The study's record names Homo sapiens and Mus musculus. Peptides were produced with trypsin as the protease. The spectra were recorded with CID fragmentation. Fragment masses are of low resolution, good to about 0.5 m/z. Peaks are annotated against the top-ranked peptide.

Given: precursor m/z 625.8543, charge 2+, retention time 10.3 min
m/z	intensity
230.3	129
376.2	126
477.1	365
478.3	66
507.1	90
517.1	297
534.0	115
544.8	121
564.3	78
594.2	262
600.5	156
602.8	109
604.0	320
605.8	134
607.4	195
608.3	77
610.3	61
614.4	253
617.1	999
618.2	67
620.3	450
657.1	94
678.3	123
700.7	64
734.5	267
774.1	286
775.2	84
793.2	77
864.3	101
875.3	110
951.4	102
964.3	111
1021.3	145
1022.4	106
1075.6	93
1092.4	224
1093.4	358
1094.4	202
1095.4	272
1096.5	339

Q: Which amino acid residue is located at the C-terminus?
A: K = lysine.

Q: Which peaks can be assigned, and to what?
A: y1 (376.2), y2 (477.1), y2 isotope (478.3), b3 (517.1), precursor-H2O^2+ (617.1), b5 (774.1), b5 isotope (775.2), b6 (875.3), y6 (964.3)

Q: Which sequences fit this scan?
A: (tmt)-GTEQETK(tmt), probability 90%

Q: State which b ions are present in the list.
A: b3, b5 and b6.

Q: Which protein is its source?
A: Diacylglycerol kinase iota (Dgki, D3YWQ0, Mus musculus), residues 349 to 355.